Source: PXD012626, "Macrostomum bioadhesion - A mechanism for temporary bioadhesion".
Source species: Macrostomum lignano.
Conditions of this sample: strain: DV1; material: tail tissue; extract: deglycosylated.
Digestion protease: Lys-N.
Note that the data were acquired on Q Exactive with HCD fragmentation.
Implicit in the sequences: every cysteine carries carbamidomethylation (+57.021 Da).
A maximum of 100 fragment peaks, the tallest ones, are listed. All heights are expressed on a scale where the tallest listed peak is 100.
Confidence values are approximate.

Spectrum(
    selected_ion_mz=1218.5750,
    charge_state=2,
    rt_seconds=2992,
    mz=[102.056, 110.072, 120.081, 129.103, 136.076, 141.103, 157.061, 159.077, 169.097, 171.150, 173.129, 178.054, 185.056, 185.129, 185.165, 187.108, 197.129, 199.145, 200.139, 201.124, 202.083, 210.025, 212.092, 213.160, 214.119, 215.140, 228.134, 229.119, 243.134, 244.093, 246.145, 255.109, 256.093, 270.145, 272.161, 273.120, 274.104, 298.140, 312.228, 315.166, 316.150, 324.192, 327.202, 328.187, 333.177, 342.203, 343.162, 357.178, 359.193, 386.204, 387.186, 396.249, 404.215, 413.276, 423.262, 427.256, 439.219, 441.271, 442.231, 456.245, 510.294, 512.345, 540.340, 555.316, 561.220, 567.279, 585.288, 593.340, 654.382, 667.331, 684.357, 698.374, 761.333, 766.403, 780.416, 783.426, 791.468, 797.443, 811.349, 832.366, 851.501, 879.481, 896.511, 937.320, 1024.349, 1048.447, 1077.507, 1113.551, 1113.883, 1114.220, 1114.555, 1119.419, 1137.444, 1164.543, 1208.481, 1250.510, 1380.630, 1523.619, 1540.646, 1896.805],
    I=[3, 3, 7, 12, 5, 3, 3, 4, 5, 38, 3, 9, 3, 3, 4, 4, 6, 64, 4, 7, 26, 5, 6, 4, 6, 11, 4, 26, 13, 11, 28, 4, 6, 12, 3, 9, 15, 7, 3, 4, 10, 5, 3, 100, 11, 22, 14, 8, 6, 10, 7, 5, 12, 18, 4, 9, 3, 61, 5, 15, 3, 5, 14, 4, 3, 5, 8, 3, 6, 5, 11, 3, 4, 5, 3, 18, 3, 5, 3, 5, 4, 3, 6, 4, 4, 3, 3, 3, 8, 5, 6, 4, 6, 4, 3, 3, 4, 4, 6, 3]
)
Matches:
  VVEIVNEICSESKDDDSIASNL (prob. 0.99)
Modified residues: only the fixed ones; Molecular formula: C100H166N26O42S; Intensity explained: 71%; Residues the ladder does not order: C9-E11, K13-I18, N21-L22
Ions assigned:
328.187: b3
199.145: b2
441.271: b4
171.150: a2
246.145: y2
229.119: y2-17
202.083: internal-SN
342.203: internal-VEI
413.276: a4
783.426: b7
456.245: internal-EIVN
540.340: b5
343.162: internal-VNE
243.134: internal-EI
404.215: y4
333.177: y3
244.093: internal-NE
215.140: internal-EI-28
316.150: y3-17
386.204: y4-18
273.120: internal-ASN
357.178: internal-NEI
387.186: y4-17
201.124: internal-SI
896.511: b8
214.119: internal-VN
1540.646: y14
359.193: internal-SIAS
654.382: b6
766.403: b7-17
512.345: a5
324.192: internal-VEI-18
185.165: internal-IV-28
1164.543: y11
213.160: internal-IV
315.166: y3-18
1523.619: y14-17
423.262: b4-18
228.134: y2-18
159.077: internal-AS
255.109: internal-ASN-18
173.129: internal-SI-28
327.202: internal-IVN
185.129: internal-IA
1077.507: y10
1896.805: y17
272.161: internal-SIA
879.481: b8-17
102.056: Imm-E